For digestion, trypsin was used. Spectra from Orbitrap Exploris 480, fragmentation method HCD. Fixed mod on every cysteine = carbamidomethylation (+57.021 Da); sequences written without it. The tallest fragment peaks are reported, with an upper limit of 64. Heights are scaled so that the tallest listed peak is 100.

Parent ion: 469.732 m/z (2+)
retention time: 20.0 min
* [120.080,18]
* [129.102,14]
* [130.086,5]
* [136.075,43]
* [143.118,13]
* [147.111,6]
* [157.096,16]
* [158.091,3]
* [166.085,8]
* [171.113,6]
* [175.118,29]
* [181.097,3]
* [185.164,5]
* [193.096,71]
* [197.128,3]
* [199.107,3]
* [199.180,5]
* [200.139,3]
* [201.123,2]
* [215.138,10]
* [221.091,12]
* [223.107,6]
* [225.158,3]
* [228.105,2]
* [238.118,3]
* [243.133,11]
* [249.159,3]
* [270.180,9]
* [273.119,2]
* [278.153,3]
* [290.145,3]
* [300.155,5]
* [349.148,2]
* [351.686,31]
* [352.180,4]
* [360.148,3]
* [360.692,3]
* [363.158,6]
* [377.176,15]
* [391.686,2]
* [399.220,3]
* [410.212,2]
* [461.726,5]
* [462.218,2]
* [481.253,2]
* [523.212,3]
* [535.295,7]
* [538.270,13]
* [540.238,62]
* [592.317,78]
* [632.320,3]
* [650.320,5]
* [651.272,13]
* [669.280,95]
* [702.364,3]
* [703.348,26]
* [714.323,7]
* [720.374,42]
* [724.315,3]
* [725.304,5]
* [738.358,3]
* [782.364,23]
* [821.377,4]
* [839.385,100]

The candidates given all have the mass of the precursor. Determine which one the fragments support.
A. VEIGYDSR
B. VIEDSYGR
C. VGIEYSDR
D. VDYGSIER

Select C (VGIEYSDR). Matched b and y ions: 5 for A, 2 for B, 11 for C and 2 for D.

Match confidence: 0.99
Fragment assignments:
839.385: y7
669.280: y5
540.238: y4
136.075: imm(Y)
175.118: y1
782.364: y6
157.096: b2
377.176: y3
129.102: a2
651.272: y5-H2O
143.118: int. GI-CO
243.133: int. IE
215.138: int. IE-CO
270.180: b3
171.113: int. GI
300.155: int. GIE
821.377: y7-H2O
360.148: y3-NH3
523.212: y4-NH3
290.145: y2
399.220: b4
158.091: y1-NH3
391.686: y6²⁺
273.119: y2-NH3